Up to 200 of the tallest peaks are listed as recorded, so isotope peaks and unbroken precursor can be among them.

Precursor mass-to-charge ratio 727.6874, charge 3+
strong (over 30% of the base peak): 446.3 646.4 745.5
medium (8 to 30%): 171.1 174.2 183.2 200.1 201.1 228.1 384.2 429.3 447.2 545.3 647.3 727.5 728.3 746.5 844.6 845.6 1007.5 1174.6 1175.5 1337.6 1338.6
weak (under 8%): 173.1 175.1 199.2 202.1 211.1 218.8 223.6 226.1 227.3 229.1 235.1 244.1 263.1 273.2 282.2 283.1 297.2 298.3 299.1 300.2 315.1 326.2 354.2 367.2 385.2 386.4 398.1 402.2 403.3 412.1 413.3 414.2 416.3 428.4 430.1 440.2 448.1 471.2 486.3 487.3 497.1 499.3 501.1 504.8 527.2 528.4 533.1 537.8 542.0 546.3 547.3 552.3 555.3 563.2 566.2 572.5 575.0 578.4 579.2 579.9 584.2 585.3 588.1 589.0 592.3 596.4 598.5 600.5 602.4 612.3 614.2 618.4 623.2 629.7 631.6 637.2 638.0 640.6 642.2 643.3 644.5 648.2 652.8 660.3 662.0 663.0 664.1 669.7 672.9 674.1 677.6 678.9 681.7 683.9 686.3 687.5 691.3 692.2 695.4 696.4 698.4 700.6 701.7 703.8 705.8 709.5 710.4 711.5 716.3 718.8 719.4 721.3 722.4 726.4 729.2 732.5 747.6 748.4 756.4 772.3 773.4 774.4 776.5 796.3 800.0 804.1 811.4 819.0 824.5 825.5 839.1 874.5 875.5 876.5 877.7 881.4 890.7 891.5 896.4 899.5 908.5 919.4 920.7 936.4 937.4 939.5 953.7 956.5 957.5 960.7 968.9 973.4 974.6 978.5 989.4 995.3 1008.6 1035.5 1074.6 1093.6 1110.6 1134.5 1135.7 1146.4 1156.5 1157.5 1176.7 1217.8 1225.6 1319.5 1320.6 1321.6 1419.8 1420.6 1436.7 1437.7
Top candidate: NLSSPIDNDW[Dioxidation]YVVTVPSSR (confidence 90%)
Theoretical neutral mass: 2180.0386 Da
Precursor mass error: +0.8 ppm
Intensity explained: 44%
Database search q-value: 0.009
From protein: Peptidase domain protein (Ccel_2583, B8I6R9)
Protein's organism: Ruminiclostridium cellulolyticum
Measured neutral mass: 2180.040 Da
Residues whose order the peaks leave open: N1-L2, I6-D9, P16-R19
Fragment ions:
200.1: a2
228.1: b2
384.2: b4-H2O
402.2: b4
429.3: y4-NH3
446.3: y4
447.2: y4 isotope
499.3: b5
545.3: y5
546.3: y5 isotope
646.4: y6
647.3: y6 isotope
745.5: y7
746.5: y7 isotope
844.6: y8
845.6: y8 isotope
956.5: b9
957.5: b9 isotope
1007.5: y9
1008.6: y9 isotope
1174.6: b10
1175.5: b10 isotope
1225.6: y10
1337.6: b11
1338.6: b11 isotope
1436.7: b12

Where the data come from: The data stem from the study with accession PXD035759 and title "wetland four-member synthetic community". Recorded for this sample: organism: Ruminiclostridium cellulolyticum + Desulfovibrio vulgaris + Methanospirillum hungatei + Methanosaeta concilii; strain: H10 + Hildenborough + JF-1 + GP6; material: cells (quad-culture cell pellet); medium: modified VM medium with 10 g/L cellulose. The proteins underwent trypsin digestion. For these measurements the instrument was LTQ Orbitrap Elite and fragmentation was done by HCD. Expect fragment mass errors of up to 0.5 m/z.